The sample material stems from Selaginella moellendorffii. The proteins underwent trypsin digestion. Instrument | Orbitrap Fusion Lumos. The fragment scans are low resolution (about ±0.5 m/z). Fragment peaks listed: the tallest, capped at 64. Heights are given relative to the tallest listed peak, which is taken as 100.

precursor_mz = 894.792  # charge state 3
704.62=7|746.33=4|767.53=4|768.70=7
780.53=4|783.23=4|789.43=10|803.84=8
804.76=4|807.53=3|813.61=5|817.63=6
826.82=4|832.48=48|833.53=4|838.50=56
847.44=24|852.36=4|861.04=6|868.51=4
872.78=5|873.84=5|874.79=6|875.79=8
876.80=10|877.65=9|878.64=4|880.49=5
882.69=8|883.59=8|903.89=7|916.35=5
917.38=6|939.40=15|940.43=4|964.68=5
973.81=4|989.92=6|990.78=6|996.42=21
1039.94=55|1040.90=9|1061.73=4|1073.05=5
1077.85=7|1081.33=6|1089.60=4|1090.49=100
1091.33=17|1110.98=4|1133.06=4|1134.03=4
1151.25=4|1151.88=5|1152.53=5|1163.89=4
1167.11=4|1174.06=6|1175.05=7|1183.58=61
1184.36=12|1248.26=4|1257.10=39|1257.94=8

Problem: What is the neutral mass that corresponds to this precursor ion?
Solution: 2681.354 Da, found by subtracting 1.00728 from the m/z and multiplying the difference by 3.

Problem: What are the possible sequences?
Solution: AVFWTSNAISDIYHLFLPELMSK
Certainty: 99%
Alternatives: n/a

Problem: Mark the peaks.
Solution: 704.62 (y6), 789.43 (y20 3+ or b7-NH3), 803.84 (y13 2+ or b14 2+), 817.63 (y7), 838.50 (y21 3+), 939.40 (y16 2+), 964.68 (y8), 990.78 (b9), 996.42 (y17 2+), 1039.94 (y18 2+), 1090.49 (y19 2+), 1183.58 (y20 2+), 1257.10 (y21 2+)

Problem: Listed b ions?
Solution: b9.

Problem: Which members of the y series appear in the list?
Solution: y6, y7, y8, y16, y17, y18, y19, y20 and y21.